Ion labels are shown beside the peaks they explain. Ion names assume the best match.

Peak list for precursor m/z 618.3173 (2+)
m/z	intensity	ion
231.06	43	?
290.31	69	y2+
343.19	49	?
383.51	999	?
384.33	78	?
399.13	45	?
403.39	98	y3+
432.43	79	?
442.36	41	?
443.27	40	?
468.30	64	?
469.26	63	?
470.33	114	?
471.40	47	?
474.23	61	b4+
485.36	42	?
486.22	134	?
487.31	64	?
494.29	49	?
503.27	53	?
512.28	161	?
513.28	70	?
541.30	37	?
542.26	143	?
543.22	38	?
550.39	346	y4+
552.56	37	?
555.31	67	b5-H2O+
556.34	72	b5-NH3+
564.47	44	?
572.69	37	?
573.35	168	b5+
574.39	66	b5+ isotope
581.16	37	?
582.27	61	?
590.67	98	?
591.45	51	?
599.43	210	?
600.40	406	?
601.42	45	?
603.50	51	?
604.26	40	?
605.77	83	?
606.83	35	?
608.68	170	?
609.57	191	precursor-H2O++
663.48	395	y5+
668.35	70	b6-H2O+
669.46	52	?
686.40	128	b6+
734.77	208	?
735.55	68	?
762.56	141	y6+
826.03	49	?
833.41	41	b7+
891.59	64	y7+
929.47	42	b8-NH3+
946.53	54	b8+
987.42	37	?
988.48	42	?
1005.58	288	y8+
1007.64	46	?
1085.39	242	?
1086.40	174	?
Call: TENEVIFIDR, firm, 99%
Monoisotopic mass: 1234.6194 Da | Mass error: +0.6 ppm | Explained intensity: 33% | Backbone bonds with an ion: 7 of 9 | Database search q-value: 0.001 | Measured neutral mass: 1234.620 Da

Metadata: Taxon: Bacteroides thetaiotaomicron. Cells harvested in mid-exponential phase; soluble proteome by sonication, then SDS-PAGE with 10 gel slices and trypsin digestion; nano-UPLC C18 reversed-phase on LTQ-Orbitrap. The sample: strain: 3731. Proteins were proteolysed with trypsin. MS used: LTQ Orbitrap Classic. The fragment scans are low resolution (about ±0.5 m/z).